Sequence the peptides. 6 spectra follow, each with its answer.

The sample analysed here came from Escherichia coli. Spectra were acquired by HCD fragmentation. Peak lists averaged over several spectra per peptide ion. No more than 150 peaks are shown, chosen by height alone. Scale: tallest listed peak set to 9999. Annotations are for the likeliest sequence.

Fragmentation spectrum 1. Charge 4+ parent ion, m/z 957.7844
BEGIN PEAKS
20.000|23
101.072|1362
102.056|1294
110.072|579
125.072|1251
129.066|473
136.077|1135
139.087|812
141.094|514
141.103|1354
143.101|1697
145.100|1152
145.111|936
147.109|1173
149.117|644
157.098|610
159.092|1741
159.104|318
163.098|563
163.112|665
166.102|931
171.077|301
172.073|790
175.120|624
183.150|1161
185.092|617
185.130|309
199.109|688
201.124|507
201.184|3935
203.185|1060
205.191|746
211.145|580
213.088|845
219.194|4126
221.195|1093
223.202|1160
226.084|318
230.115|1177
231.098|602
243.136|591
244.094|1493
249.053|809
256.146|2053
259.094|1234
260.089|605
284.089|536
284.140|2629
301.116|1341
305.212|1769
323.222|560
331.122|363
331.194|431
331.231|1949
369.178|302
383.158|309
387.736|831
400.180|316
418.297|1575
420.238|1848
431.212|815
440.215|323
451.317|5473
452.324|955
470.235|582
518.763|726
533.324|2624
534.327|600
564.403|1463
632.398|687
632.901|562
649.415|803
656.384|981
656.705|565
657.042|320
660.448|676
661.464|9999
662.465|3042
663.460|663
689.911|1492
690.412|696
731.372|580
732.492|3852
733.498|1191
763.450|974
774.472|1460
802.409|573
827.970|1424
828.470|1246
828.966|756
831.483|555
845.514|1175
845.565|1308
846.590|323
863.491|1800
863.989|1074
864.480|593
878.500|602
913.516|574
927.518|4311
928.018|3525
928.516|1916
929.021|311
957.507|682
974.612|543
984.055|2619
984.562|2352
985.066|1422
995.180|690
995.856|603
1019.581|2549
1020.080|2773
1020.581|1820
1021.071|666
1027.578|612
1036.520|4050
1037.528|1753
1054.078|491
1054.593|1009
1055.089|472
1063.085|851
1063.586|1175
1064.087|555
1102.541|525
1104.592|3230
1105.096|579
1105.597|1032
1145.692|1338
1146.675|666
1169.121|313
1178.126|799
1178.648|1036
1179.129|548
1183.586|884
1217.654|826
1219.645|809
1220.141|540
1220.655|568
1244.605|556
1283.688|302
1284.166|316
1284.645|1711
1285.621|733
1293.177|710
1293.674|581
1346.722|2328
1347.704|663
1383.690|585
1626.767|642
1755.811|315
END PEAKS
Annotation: 451.317 is y1 +K[+304.2054], 564.403 is y2 +L, 661.464 is y3 +P, 331.231 is y3 2+, 732.492 is y4 +A, 845.565 is y5 +L, 974.612 is y6 +E, 1145.692 is y8 +GN, 418.297 is b1 +[+304.2054]-L, 533.324 is b2 +D, 831.483 is b5 +ANL, 632.398 is b6 2+ +K[+304.2054], 689.911 is b7 2+ +D, 763.450 is b8 2+ +F, 827.970 is b9 2+ +E, 863.491 is b10 2+ +A, 927.518 is b11 2+ +Q, 984.055 is b12 2+ +L, 1019.581 is b13 2+ +A, 1063.085 is b14 2+ +S, 1178.126 is b16 2+ +TE, 1054.078 is b14-H2O 2+, 1054.593 is b14-NH3 2+, 1104.592 is b15-H2O 2+, 1169.121 is b16-H2O 2+, 1219.645 is b17-H2O 2+, 1283.688 is b18-H2O 2+, 1284.166 is b18-NH3 2+, 301.116 is internal-DAN, 400.180 is internal-VGNE, 101.072 is Imm-Q, 102.056 is Imm-E, 305.212 is intact tag, 452.324 is y1 M+1, 534.327 is b2 M+1, 632.901 is b6 2+ M+1, 662.465 is y3 M+1, 663.460 is y3 M+2, 690.412 is b7 2+ M+1, 733.498 is y4 M+1, 828.470 is b9 2+ M+1, 828.966 is b9 2+ M+2, 863.989 is b10 2+ M+1, 864.480 is b10 2+ M+2, 928.018 is b11 2+ M+1, 928.516 is b11 2+ M+2, 929.021 is b11 2+ M+3, 984.562 is b12 2+ M+1, 985.066 is b12 2+ M+2, 1020.080 is b13 2+ M+1, 1020.581 is b13 2+ M+2, 1021.071 is b13 2+ M+3, 1055.089 is b14-NH3 2+ M+1, 1063.586 is b14 2+ M+1, 1064.087 is b14 2+ M+2, 1105.096 is b15-H2O 2+ M+1, 1105.597 is b15-H2O 2+ M+2, 1220.141 is b17-H2O 2+ M+1, 1220.655 is b17-H2O 2+ M+2
Proposed peptide: [+304.2054]-LDANLK[+304.2054]DFEAQLASTETQVGNELAPLK[+304.2054]
Confidence in the match: confident, 99%

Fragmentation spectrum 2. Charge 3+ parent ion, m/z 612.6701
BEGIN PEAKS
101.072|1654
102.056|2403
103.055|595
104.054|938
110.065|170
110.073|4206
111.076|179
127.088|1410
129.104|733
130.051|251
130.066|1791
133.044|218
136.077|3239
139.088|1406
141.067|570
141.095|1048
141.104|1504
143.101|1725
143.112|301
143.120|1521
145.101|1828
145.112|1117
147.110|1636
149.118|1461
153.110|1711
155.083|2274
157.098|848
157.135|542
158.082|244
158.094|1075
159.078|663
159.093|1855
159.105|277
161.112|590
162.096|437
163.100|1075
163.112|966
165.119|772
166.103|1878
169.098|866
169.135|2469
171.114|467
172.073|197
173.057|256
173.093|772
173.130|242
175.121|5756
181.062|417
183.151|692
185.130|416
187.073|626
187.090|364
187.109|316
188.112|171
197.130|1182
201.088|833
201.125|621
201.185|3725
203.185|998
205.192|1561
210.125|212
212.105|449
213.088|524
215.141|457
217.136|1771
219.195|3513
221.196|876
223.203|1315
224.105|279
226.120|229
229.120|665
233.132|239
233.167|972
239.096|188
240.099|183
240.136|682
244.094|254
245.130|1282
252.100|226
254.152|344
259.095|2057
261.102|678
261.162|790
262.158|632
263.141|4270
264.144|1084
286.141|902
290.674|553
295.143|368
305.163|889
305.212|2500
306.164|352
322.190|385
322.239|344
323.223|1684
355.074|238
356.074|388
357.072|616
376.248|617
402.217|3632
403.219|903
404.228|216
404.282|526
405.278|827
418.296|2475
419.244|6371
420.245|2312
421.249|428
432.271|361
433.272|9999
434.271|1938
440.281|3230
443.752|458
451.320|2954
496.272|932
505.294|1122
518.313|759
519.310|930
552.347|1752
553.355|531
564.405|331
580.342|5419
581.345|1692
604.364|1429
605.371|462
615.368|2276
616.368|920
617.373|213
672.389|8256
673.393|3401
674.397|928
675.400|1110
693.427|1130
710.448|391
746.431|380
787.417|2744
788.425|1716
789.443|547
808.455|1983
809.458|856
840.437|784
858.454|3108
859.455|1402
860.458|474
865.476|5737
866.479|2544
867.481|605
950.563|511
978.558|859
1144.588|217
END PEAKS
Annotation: 175.121 is y1 +R, 322.190 is y2 +F, 419.244 is y3 +P, 210.125 is y3 2+, 518.313 is y4 +V, 615.368 is y5 +P, 672.389 is y6 +G, 787.417 is y7 +D, 858.454 is y8 +A, 433.272 is b1 +[+304.2054]-Q, 580.342 is b2 +F, 693.427 is b3 +L, 808.455 is b4 +D, 865.476 is b5 +G, 978.558 is b6 +I, 158.094 is y1-NH3, 305.163 is y2-NH3, 402.217 is y3-NH3, 840.437 is y8-H2O, 405.278 is a1, 552.347 is a2, 950.563 is a6, 244.094 is internal-ADG, 254.152 is internal-GPV, 286.141 is internal-LDG, 101.072 is Imm-Q, 305.212 is intact tag, 306.164 is y2-NH3 M+1, 403.219 is y3-NH3 M+1, 404.228 is y3-NH3 M+2, 420.245 is y3 M+1, 421.249 is y3 M+2, 434.271 is b1 M+1, 553.355 is a2 M+1, 581.345 is b2 M+1, 616.368 is y5 M+1, 617.373 is y5 M+2, 673.393 is y6 M+1, 674.397 is y6 M+2, 788.425 is y7 M+1, 809.458 is b4 M+1, 859.455 is y8 M+1, 860.458 is y8 M+2, 866.479 is b5 M+1, 867.481 is b5 M+2
Proposed peptide: [+304.2054]-QFLDGIADGPVPFR
Confidence in the match: confident, 99%

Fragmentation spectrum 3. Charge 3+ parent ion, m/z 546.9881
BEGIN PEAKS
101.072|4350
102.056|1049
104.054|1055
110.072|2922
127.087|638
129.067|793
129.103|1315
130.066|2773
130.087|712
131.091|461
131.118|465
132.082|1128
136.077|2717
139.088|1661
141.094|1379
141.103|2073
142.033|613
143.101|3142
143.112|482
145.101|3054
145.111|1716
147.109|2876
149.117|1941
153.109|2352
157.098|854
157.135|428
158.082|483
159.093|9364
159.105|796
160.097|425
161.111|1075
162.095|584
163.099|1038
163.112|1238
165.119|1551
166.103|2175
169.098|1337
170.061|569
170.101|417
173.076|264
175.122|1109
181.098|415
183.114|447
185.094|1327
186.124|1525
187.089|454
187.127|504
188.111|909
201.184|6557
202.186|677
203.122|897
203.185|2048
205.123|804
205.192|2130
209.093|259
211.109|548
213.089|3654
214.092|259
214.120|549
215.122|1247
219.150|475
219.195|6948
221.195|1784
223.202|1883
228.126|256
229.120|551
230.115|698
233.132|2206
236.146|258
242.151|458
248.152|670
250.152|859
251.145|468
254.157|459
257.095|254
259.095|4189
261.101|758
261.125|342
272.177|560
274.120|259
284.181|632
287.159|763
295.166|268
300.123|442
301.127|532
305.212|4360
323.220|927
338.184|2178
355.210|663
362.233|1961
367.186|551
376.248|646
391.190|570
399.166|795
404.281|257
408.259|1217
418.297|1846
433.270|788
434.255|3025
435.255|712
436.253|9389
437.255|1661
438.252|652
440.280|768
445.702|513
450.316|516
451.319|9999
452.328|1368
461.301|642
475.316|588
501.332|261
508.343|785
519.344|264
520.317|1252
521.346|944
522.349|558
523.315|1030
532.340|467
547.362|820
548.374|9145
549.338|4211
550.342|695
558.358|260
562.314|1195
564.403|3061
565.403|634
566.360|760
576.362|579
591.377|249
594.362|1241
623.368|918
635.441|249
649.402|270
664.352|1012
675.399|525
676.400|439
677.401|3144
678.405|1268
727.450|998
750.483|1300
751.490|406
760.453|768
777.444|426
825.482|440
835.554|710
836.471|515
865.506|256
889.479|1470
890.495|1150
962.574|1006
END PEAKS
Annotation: 451.319 is y1 +K[+304.2054], 564.403 is y2 +L, 750.483 is y3 +W, 865.506 is y4 +D, 962.574 is y5 +P, 436.253 is b1 +[+304.2054]-M, 549.338 is b2 +I, 677.401 is b3 +Q, 889.479 is b5 +PD, 408.259 is a1, 521.346 is a2, 649.402 is a3, 399.166 is internal-PDW, 101.072 is Imm-Q, 104.054 is Imm-M, 159.093 is Imm-W, 305.212 is intact tag, 160.097 is Imm-W M+1, 437.255 is b1 M+1, 438.252 is b1 M+2, 452.328 is y1 M+1, 522.349 is a2 M+1, 550.342 is b2 M+1, 565.403 is y2 M+1, 678.405 is b3 M+1, 751.490 is y3 M+1, 890.495 is b5 M+1
Proposed peptide: [+304.2054]-MIQPDWLK[+304.2054]
Confidence in the match: confident, 99%

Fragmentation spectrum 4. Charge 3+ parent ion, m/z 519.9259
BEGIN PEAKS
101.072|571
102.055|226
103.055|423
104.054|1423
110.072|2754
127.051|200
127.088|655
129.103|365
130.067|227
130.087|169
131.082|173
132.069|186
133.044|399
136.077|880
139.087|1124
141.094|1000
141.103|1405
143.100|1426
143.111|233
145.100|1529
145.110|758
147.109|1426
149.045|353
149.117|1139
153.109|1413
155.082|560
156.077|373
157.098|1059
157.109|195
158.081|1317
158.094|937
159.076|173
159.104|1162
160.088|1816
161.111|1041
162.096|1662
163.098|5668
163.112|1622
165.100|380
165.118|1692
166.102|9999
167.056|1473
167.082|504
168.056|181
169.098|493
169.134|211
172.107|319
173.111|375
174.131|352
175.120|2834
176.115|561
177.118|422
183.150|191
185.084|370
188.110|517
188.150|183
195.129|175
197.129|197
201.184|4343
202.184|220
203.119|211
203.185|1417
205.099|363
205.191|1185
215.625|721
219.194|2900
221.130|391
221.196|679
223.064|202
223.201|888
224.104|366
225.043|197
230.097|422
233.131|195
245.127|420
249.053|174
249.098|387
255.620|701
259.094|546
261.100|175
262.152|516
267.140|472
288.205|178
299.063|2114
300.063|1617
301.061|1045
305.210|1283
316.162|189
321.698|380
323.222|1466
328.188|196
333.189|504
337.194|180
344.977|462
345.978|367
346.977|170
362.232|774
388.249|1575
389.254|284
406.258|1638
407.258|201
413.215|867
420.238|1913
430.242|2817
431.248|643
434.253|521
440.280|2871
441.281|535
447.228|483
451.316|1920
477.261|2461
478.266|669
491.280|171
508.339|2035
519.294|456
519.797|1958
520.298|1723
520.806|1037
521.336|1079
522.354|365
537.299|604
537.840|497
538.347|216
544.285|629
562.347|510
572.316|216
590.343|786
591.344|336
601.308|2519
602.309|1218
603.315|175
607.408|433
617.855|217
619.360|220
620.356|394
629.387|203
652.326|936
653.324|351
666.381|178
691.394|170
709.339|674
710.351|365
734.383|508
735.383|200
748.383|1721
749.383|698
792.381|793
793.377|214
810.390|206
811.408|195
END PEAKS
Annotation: 175.120 is y1 +R, 262.152 is y2 +S, 333.189 is y3 +A, 430.242 is y4 +P, 215.625 is y4 2+, 544.285 is y5 +N, 601.308 is y6 +G, 748.383 is y7 +F, 406.258 is b1 +[+304.2054]-T, 537.299 is b2 +M, 652.326 is b3 +D, 810.390 is b5 +GT, 157.109 is y1-H2O, 158.094 is y1-NH3, 245.127 is y2-NH3, 316.162 is y3-NH3, 413.215 is y4-NH3, 792.381 is b5-H2O, 104.054 is Imm-M, 305.210 is intact tag, 407.258 is b1 M+1, 431.248 is y4 M+1, 602.309 is y6 M+1, 603.315 is y6 M+2, 653.324 is b3 M+1, 749.383 is y7 M+1, 793.377 is b5-H2O M+1
Proposed peptide: [+304.2054]-TMDGTFGNPASR
Confidence in the match: confident, 99%

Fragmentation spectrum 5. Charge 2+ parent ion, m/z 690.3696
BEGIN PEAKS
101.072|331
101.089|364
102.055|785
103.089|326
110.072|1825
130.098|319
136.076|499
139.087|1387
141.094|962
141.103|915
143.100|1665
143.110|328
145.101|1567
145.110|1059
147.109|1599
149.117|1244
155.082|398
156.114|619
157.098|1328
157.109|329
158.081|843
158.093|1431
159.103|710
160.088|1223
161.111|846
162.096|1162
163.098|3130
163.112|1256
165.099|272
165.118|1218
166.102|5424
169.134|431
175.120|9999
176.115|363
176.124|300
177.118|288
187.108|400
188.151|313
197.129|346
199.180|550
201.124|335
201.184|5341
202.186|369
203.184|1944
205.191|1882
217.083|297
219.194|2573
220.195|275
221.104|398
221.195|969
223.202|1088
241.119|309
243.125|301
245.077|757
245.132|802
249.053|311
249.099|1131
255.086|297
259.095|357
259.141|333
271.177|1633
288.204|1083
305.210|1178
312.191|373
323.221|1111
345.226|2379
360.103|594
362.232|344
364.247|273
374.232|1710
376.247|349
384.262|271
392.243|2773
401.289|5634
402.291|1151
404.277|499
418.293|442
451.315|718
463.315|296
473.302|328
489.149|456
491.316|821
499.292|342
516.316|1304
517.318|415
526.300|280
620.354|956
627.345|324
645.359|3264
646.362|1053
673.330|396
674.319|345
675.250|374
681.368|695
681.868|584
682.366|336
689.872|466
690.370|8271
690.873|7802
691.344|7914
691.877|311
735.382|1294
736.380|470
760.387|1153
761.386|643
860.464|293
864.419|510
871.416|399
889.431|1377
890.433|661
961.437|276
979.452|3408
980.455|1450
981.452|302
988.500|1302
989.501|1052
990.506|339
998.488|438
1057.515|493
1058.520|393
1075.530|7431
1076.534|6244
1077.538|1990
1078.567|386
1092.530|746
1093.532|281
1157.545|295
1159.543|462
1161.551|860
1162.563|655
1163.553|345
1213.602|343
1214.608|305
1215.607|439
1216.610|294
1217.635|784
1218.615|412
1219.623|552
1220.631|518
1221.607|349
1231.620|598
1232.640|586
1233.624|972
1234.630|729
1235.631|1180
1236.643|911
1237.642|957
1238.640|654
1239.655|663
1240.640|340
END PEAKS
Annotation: 175.120 is y1 +R, 288.204 is y2 +I, 401.289 is y3 +I, 516.316 is y4 +D, 645.359 is y5 +E, 760.387 is y6 +D, 889.431 is y7 +E, 988.500 is y8 +V, 392.243 is b1 +[+304.2054]-S, 491.316 is b2 +V, 620.354 is b3 +E, 735.382 is b4 +D, 864.419 is b5 +E, 979.452 is b6 +D, 1092.530 is b7 +I, 157.109 is y1-H2O, 158.093 is y1-NH3, 271.177 is y2-NH3, 384.262 is y3-NH3, 499.292 is y4-NH3, 627.345 is y5-H2O, 871.416 is y7-H2O, 473.302 is b2-H2O, 961.437 is b6-H2O, 364.247 is a1, 463.315 is a2, 681.368 is parent-H2O 2+, 690.370 is parent 2+, 360.103 is internal-DED, 489.149 is internal-EDED, 102.055 is Imm-E, 305.210 is intact tag, 176.124 is y1 M+1, 402.291 is y3 M+1, 517.318 is y4 M+1, 646.362 is y5 M+1, 681.868 is parent-H2O 2+ M+1, 682.366 is parent-H2O 2+ M+2, 690.873 is parent 2+ M+1, 736.380 is b4 M+1, 761.386 is y6 M+1, 890.433 is y7 M+1, 980.455 is b6 M+1, 981.452 is b6 M+2, 989.501 is y8 M+1, 990.506 is y8 M+2, 1093.532 is b7 M+1
Proposed peptide: [+304.2054]-SVEDEDIIR
Confidence in the match: confident, 99%

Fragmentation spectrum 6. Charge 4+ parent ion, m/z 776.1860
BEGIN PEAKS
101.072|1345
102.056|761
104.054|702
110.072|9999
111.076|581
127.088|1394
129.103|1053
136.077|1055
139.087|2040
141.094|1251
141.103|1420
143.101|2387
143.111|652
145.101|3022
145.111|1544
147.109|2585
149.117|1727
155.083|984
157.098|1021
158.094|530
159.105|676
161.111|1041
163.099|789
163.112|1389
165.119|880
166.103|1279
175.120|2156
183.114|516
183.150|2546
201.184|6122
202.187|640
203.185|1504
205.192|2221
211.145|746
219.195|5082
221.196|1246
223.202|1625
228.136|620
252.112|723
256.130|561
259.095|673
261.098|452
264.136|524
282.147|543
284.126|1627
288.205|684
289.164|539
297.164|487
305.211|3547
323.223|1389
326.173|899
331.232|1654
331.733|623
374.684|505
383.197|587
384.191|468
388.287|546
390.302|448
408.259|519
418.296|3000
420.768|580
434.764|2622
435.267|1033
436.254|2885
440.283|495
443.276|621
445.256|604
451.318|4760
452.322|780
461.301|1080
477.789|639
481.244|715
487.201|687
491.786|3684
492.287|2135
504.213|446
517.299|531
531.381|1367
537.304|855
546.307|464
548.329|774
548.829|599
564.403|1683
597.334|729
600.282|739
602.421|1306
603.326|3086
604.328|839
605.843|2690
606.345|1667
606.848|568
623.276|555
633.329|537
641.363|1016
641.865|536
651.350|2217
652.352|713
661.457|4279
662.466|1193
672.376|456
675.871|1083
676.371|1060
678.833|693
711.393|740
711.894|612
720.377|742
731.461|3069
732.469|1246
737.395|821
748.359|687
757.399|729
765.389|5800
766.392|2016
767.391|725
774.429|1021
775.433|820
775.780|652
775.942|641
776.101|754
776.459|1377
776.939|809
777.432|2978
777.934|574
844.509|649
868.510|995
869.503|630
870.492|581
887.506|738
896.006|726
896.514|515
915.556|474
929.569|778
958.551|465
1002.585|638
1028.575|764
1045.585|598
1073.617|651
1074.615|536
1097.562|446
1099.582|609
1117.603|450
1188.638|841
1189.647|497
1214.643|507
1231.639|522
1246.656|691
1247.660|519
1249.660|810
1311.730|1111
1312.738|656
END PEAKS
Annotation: 451.318 is y1 +K[+304.2054], 564.403 is y2 +L, 661.457 is y3 +P, 331.232 is y3 2+, 1311.730 is y9, 436.254 is b1 +[+304.2054]-M, 537.304 is b2 +T, 651.350 is b3 +N, 765.389 is b4 +N, 896.006 is b11 2+, 633.329 is b3-H2O, 748.359 is b4-NH3, 887.506 is b11-NH3 2+, 408.259 is a1, 737.395 is a4, 256.130 is internal-PSA, 264.136 is internal-PPS-H2O, 282.147 is internal-PPS, 284.126 is internal-PGE, 384.191 is internal-PSAQ, 481.244 is internal-PPSAQ, 504.213 is internal-PGEYG, 929.569 is internal-PSAQIK[+304.2054], 101.072 is Imm-Q, 102.056 is Imm-E, 104.054 is Imm-M, 136.077 is Imm-Y, 305.211 is intact tag, 331.733 is y3 2+ M+1, 452.322 is y1 M+1, 652.352 is b3 M+1, 662.466 is y3 M+1, 766.392 is b4 M+1, 767.391 is b4 M+2, 896.514 is b11 2+ M+1, 1312.738 is y9 M+1
Proposed peptide: [+304.2054]-MTNNPPSAQIK[+304.2054]PGEYGFPLK[+304.2054]
Confidence in the match: probable, 90%